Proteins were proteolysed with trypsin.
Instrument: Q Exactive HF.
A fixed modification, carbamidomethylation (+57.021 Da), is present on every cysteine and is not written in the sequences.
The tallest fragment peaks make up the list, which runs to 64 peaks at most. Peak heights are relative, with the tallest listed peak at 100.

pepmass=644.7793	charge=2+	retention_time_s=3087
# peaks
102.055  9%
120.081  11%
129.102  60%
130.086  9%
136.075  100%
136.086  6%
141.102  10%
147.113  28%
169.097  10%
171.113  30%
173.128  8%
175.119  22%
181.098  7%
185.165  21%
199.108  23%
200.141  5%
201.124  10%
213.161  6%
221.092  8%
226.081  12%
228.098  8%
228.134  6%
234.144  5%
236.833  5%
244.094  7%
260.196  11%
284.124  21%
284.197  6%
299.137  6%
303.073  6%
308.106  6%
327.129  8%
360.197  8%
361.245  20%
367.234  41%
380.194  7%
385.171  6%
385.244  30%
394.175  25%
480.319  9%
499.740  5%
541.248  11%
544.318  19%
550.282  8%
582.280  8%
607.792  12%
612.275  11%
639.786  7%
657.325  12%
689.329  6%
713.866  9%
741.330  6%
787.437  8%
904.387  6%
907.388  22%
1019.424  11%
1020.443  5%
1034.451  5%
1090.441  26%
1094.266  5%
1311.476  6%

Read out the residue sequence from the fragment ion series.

The precursor ion at m/z 644.7793 carries charge 2+, so its neutral mass is 1287.544 Da.

Stepping through the y ions from the C-terminus, beginning from water plus a proton (19.018):
y1 147.113: +128.095 = K
y2 234.144: +87.031 = S
y3 394.175: +160.031 = C(+57.02)
y4 541.248: +147.073 = F
y5 612.275: +71.027 = A
y6 741.330: +129.055 = E
y7 904.387: +163.057 = Y
y8 1019.424: +115.037 = D
y9 1090.441: +71.017 = A
MH+ minus the last y ion: 198.11 = possibly P + T

b ions, from the N-terminus, starting at a proton (1.007):
b2 199.108: +198.101 = possibly P + T
b ion 385.171: +186.063 = possibly W, or A + D, or E + G

Putting the steps together: [gap 198.101]ADYEAFCSK. This is not a full sequence.

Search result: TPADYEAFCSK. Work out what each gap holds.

Gap 198.101 -> TP (198.100)
Peptide mass: 1287.544 Da (calculated).

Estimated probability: 99%
Assigned peaks:
147.11  y1
234.14  y2
394.18  y3
541.25  y4
612.28  y5
741.33  y6
904.39  y7
1019.42  y8
1090.44  y9
199.11  b2
385.17  b4
129.10  y1-18
130.09  y1-17
181.10  b2-18
171.11  a2
284.12  int. PAD
102.06  imm(E)
120.08  imm(F)
136.08  imm(Y)